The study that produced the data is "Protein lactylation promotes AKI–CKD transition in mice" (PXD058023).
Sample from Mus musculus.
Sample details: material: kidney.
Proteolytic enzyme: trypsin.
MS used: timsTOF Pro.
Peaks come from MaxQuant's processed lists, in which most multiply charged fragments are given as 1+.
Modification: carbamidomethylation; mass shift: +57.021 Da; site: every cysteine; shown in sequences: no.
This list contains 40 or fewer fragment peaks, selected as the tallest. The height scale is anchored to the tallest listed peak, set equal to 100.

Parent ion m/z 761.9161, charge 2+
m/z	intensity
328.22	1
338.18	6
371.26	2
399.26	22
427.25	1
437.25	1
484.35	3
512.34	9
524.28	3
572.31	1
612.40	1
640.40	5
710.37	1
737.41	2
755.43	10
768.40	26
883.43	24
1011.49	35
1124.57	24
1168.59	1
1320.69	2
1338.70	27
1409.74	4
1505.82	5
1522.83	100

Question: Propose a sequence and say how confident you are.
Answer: LAK[hydroxyisobutyryl]LQDPFSVYR
Posterior probability: 90%

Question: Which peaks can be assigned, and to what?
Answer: 328.22 = internal-K[hydroxyisobutyryl]L, 338.18 = y_2, 371.26 = a_3, 399.26 = b_3, 437.25 = y_3, 484.35 = a_4, 512.34 = b_4, 524.28 = y_4, 640.40 = b_5, 737.41 = b_6-H2O, 755.43 = b_6, 768.40 = y_6, 883.43 = y_7, 1011.49 = y_8, 1124.57 = y_9, 1320.69 = y_10-H2O, 1338.70 = y_10, 1409.74 = y_11, 1522.83 = parent

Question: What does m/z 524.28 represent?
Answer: You are looking at y_4 at m/z 524.28, which corresponds to the last 4 residues (SVYR), charge 1+.

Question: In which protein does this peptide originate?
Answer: Succinate dehydrogenase [ubiquinone] iron-sulfur subunit, mitochondrial (Sdhb, Q9CQA3), residues 233 to 244.

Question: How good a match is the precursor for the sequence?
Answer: By calculation the m/z is 761.9168, which means an error of -1.0 ppm.